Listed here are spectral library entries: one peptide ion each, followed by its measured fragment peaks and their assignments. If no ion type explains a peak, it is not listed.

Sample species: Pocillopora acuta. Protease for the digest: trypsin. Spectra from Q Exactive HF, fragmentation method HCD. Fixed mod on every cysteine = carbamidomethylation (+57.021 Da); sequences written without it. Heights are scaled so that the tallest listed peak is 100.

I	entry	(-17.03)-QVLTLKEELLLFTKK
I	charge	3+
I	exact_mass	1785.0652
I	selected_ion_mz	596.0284
#M/Z  Relative (%)  annotation
129.10  100  y1-18
147.11  24  y1
183.11  25  a2
187.14  22  internal-LT-28
199.18  24  internal-LL-28
215.14  16  internal-LT
227.18  14  internal-LL
230.15  28  internal-TK
275.21  23  y2
375.25  13  y6^2
376.26  33  y3
407.23  28  b4-18
425.24  30  b4
500.27  42  internal-LKEE
520.32  20  b5-18
523.32  89  y4
624.88  24  y10^2
636.41  99  y5
731.95  30  y12^2
749.49  42  y6
795.47  18  b7
924.50  73  b8
1037.59  34  b9
1120.67  16  y9
$$$$
Confidence: secure

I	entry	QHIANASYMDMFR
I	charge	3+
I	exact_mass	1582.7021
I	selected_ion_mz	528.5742
#M/Z  Relative (%)  annotation
110.07  11  imm H
120.08  19  imm F
136.08  100  imm Y
157.13  19  internal-IA-28
175.12  15  y1
185.13  6  internal-IA
249.10  7  b2-17
453.23  17  y3
564.29  6  b5
568.25  27  y4
618.30  7  b6-17
635.32  6  b6
699.29  28  y5
704.35  8  b7-18
862.36  16  y6
$$$$
Confidence: secure

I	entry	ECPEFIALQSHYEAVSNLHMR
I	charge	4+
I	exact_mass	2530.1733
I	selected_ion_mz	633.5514
#M/Z  Relative (%)  annotation
175.12  63  y1
270.14  42  y4-17^2
290.08  46  b2
374.17  75  internal-PEF
443.22  43  y3
757.38  74  y6
842.92  41  y14^2
856.46  79  y7
878.43  100  y15^2
927.48  43  y8
1008.51  68  y17^2
1056.52  64  y9
1219.59  56  y10
$$$$
Confidence: secure

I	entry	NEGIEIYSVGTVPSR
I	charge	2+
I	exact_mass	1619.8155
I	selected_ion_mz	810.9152
#M/Z  Relative (%)  annotation
136.08  47  imm Y
171.11  15  internal-GI
175.12  35  y1
216.10  23  a2
226.08  16  b2-18
244.09  86  b2
301.11  80  b3
359.20  49  y3
386.20  17  a4
414.20  21  b4
543.24  22  b5
616.34  49  y6
802.44  62  y8
965.50  100  y9
1078.59  46  y10
1207.63  89  y11
$$$$
Confidence: secure

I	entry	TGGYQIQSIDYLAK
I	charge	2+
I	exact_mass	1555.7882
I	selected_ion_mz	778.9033
#M/Z  Relative (%)  annotation
129.10  73  y1-18
130.09  17  y1-17
136.08  100  imm Y
147.11  32  y1
159.08  17  b2
201.12  18  y2-17
216.10  44  b3
218.15  26  y2
292.13  19  internal-YQ
331.23  15  y3
351.17  45  a4
379.16  18  b4
489.21  14  b5-18
494.30  24  y4
507.22  20  b5
592.30  12  y5-17
609.32  21  y5
809.44  40  y7
919.49  18  y8-18
920.47  36  y8-17
937.50  46  y8
1050.58  45  y9
1161.62  15  y10-17
1178.65  18  y10
$$$$
Confidence: secure